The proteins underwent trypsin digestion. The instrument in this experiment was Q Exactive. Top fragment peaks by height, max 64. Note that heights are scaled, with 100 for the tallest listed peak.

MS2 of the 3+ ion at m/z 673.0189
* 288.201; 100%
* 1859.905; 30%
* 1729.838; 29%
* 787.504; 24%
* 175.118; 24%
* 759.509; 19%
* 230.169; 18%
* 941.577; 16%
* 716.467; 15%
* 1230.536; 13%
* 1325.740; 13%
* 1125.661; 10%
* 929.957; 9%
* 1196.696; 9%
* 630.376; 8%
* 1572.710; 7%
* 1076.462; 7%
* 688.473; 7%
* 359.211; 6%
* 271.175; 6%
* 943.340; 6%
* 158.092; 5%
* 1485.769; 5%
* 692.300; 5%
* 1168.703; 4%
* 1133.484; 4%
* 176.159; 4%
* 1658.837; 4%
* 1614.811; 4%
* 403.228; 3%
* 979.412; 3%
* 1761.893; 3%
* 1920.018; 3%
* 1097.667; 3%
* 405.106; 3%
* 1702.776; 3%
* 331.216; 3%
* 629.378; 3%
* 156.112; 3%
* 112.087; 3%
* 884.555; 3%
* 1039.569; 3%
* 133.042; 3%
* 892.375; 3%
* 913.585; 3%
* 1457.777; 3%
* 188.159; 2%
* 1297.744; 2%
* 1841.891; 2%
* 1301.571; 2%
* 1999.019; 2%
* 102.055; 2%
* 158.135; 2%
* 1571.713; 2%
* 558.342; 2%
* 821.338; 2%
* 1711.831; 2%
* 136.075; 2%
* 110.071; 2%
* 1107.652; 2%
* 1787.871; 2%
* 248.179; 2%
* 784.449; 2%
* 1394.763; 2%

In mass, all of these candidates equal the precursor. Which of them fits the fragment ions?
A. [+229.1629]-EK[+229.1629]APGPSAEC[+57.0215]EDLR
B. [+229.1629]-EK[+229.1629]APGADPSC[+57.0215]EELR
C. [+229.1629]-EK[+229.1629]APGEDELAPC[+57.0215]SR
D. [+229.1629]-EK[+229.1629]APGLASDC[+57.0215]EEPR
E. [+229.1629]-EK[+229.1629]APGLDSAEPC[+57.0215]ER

Answer: A ([+229.1629]-EK[+229.1629]APGPSAEC[+57.0215]EDLR). Matching b and y ions: 23 for A, 13 for B, 11 for C, 11 for D and 11 for E.

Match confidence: 0.99
Peak annotations: 288.201 = y2 | 1729.838 = b12 | 787.504 = b3 | 175.118 = y1 | 759.509 = a3 | 230.169 = intact tag | 941.577 = b5 | 716.467 = b2 | 1230.536 = y11 | 1325.740 = b9 | 1125.661 = b7 | 1196.696 = b8 | 1076.462 = y9 | 688.473 = a2 | 359.211 = b1 | 271.175 = y2-NH3 | 158.092 = y1-NH3 | 1485.769 = b10 | 692.300 = y5 | 1168.703 = a8 | 1133.484 = y10 | 1658.837 = y13 | 1614.811 = b11 | 403.228 = y3 | 979.412 = y8 | 1097.667 = a7 | 405.106 = int(C[+57.0215]ED) | 331.216 = a1 | 112.087 = imm. R-NH3 | 884.555 = b4 | 133.042 = imm. C(cam) | 892.375 = y7 | 913.585 = a5 | 1457.777 = a10 | 1297.744 = a9 | 1301.571 = y12 | 102.055 = imm. E | 821.338 = y6 | 1711.831 = b12-H2O | 1107.652 = b7-H2O